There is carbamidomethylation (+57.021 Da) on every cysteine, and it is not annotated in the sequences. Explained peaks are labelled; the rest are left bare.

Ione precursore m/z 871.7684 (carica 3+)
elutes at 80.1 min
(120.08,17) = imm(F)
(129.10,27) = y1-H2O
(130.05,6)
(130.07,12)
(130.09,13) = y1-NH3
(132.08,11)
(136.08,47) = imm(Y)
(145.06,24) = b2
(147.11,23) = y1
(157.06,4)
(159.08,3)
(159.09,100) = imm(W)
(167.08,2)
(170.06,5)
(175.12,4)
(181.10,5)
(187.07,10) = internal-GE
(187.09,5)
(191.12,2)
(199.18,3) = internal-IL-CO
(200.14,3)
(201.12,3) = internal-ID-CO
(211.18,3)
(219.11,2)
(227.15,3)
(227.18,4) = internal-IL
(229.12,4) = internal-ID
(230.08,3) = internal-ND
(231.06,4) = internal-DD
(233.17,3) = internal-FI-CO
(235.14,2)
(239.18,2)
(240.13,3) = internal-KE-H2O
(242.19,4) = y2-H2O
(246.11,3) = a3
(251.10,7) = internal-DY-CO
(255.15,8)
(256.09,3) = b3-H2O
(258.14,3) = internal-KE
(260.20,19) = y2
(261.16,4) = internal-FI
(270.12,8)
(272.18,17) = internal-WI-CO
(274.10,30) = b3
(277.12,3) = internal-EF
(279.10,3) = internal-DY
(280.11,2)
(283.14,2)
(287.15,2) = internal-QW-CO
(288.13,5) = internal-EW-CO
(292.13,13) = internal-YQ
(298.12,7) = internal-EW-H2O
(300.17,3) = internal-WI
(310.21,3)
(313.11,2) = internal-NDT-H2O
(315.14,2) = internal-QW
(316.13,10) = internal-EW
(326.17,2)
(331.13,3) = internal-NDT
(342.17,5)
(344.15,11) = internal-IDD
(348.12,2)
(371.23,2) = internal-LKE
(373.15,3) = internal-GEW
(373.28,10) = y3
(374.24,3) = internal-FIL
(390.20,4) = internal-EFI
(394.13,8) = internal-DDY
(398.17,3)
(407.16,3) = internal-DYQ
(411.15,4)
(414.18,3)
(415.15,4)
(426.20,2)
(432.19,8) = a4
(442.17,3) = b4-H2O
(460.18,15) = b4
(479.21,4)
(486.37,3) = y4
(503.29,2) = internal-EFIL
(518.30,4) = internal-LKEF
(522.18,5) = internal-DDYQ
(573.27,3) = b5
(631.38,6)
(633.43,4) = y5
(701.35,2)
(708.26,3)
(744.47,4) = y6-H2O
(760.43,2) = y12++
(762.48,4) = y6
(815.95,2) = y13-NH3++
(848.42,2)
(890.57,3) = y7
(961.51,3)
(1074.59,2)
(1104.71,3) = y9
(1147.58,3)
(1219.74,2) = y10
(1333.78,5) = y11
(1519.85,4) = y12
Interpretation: SGEWIDDYQWNDTLKEFILLK
Confidence in the match: very high
Runners-up: none
Mods: none | Chemical formula: C122H177N27O37 | Calculated monoisotopic mass: 2612.2799 Da | Precursor error: +1.3 ppm | Share of listed intensity explained: 79% | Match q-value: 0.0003 | Protein: Lipoprotein (TDE_0423, Q73QM0) | Position in protein: 395-415 | Taxon: Treponema denticola | Precursor neutral mass: 2612.283 Da | Order not fixed by the main ion series: S1-G2, D6-Q9, T13-L14

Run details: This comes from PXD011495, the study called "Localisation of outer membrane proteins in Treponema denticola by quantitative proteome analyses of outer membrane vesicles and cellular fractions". The sample material stems from Treponema denticola ATCC 35405. The peptides come from proteins digested with trypsin. The instrument in this experiment was Q Exactive; ions were fragmented by HCD.